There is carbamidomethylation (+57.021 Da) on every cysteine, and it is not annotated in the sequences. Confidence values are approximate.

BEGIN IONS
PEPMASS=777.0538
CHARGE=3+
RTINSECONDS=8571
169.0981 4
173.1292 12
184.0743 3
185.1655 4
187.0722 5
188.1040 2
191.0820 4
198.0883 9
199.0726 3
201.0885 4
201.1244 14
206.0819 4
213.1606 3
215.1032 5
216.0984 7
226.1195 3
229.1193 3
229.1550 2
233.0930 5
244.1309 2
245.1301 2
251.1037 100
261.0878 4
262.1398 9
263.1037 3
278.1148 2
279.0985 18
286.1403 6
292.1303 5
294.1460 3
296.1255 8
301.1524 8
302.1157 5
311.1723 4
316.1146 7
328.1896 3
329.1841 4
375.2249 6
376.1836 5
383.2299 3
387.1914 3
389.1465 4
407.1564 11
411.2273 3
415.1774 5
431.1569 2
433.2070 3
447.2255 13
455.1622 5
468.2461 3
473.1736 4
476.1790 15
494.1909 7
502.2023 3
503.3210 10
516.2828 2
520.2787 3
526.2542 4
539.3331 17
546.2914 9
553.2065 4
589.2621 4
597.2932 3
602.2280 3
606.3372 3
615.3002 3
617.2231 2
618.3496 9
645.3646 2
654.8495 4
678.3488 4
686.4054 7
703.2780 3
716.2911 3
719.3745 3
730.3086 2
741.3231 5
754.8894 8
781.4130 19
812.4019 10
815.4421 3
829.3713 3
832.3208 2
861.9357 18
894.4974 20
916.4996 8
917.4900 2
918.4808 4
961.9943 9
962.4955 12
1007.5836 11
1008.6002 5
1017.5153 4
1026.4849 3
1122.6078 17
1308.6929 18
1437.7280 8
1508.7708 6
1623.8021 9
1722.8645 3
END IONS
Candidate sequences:
1) DYQSIVDAEWDILYDKLDK - 99%
Theoretical neutral mass: 2328.1162 Da
Mass error: +10.0 ppm
Intensity explained: 70%
Bonds covered: 16 of 18
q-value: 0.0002
From protein: T-complex protein 1 subunit eta (NEMVEDRAFT_v1g238513, A7RIF0)
Organism: Nematostella vectensis
Neutral mass: 2328.140 Da
Order not shown by the fragments: D1-Y2, D18-K19
Marked peaks: {"173.1292": "int. SI-CO", "185.1655": "int. IV-CO", "187.0722": "int. DA", "188.1040": "int. QS-CO", "198.0883": "int. QS-H2O", "201.0885": "int. AE", "201.1244": "int. SI", "213.1606": "int. IV", "215.1032": "int. VD", "216.0984": "int. QS", "229.1193": "int. DI", "244.1309": "y2-H2O", "251.1037": "a2", "261.0878": "b2-H2O", "262.1398": "y2", "279.0985": "b2", "286.1403": "int. VDA", "292.1303": "int. YQ", "302.1157": "int. WD", "311.1723": "int. QSI-H2O", "316.1146": "int. DAE", "328.1896": "int. IVD", "329.1841": "int. QSI", "375.2249": "y3", "389.1465": "b3-H2O", "407.1564": "b3", "431.1569": "int. EWD", "476.1790": "b4-H2O", "494.1909": "b4", "503.3210": "y4", "520.2787": "int. LYDK", "589.2621": "b5-H2O", "618.3496": "y5", "654.8495": "y10^2", "719.3745": "y11^2", "754.8894": "y12^2", "781.4130": "y6", "812.4019": "y13^2", "861.9357": "y14^2", "894.4974": "y7", "918.4808": "y15^2", "961.9943": "y16^2", "962.4955": "y16^2+i", "1007.5836": "y8", "1017.5153": "y17-NH3^2", "1122.6078": "y9", "1308.6929": "y10", "1437.7280": "y11", "1508.7708": "y12", "1623.8021": "y13", "1722.8645": "y14"}

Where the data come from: Material from Nematostella vectensis was analysed. Sample details: material: whole polyps (3 females pooled); strain: North Carolina population; treatment: control (20 °C, normal conditions). Protease used: trypsin. Instrument and fragmentation method: Q Exactive, HCD.